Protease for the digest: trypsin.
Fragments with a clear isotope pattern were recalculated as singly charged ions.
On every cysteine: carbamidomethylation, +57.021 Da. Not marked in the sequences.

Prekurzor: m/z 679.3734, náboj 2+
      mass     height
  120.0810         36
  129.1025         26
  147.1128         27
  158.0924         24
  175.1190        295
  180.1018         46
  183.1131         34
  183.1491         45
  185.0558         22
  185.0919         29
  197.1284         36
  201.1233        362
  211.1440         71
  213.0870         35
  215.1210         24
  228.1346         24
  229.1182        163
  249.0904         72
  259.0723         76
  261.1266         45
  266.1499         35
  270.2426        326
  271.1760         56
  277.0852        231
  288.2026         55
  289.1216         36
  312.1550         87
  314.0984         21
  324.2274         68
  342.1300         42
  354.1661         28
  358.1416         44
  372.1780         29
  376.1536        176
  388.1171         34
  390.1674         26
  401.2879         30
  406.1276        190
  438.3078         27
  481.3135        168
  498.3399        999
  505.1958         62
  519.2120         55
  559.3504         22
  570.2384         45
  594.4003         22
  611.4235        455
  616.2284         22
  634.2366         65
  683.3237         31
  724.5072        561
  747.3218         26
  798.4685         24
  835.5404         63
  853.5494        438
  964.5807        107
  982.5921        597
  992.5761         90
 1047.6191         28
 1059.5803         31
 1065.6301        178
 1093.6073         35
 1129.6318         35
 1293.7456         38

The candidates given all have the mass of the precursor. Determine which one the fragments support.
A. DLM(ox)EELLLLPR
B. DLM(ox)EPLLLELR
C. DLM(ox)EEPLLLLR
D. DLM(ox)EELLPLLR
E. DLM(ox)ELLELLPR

Candidate D.

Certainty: 99%
Marked peaks: y(4) 498.3399; y(8) 982.5921; y(6) 724.5072; y(5) 611.4235; y(7) 853.5494; a(2) 201.1233; y(1) 175.1190; internal-M(ox)E 277.0852; internal-M(ox)EE 406.1276; y(9)-CH4SO 1065.6301; b(3) 376.1536; y(4)-NH3 481.3135; b(2) 229.1182; y(8)-H2O 964.5807; b(3)-CH4SO 312.1550; internal-M(ox)E-H2O 259.0723; internal-M(ox)E-CO 249.0904; internal-LP 211.1440; internal-LLP 324.2274; b(5) 634.2366; y(7)-H2O 835.5404; b(4) 505.1958; y(2)-NH3 271.1760; y(2) 288.2026; internal-LM(ox)EE 519.2120; b(5)-CH4SO 570.2384; internal-LP-CO 183.1491; internal-LM(ox) 261.1266; b(3)-H2O 358.1416; y(9) 1129.6318; internal-M(ox)EE-H2O 388.1171; b(6)-CH4SO 683.3237; y(3) 401.2879; internal-EEL 372.1780; internal-EEL-H2O 354.1661; internal-LM(ox)E 390.1674; b(6) 747.3218; y(1)-NH3 158.0924; y(5)-NH3 594.4003; b(5)-H2O 616.2284